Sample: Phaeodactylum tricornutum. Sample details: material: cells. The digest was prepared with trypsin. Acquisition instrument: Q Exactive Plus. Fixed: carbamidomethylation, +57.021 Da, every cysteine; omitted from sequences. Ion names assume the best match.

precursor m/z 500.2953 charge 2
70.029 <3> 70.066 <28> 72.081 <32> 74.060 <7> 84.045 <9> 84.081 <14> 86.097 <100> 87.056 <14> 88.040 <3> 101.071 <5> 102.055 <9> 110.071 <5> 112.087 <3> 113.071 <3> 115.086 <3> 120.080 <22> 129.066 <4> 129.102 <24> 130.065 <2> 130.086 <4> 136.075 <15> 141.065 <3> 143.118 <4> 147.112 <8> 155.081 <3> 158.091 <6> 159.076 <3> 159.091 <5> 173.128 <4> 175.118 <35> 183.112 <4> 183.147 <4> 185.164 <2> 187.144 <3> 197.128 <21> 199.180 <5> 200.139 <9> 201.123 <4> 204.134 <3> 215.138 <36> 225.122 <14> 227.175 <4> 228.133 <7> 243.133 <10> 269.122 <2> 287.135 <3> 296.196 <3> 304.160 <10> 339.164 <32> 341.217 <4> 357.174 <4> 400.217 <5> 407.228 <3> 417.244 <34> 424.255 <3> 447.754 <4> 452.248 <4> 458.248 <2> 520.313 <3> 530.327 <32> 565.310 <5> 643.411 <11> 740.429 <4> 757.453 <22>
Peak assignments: y1 +R (175.12), y2 +E (304.16), y3 +L (417.24), y4 +I (530.33), y5 +L (643.41), y6 +N (757.45), b2 +EL (243.13), b3 +N (357.17), y1-NH3 (158.09), y2-NH3 (287.14), y3-NH3 (400.22), y6-NH3 (740.43), b2-H2O (225.12), b3-H2O (339.16), b4-H2O (452.25), a1 (102.06), a2 (215.14), int LI-CO (199.18), int LN-CO (200.14), int LI (227.18), int LN (228.13), int LNL (341.22), E-H2O immonium (84.05), L/I immonium (86.10), N immonium (87.06), R-NH3 immonium (112.09)
Peptide call: ELNLILER, probability 99%
Modifications: none | Theoretical neutral mass: 998.5760 Da | Matched intensity: 61% | Bond coverage: 6 of 7 | Observed mass: 998.576 Da | Order not fixed by the main ion series: E1-L2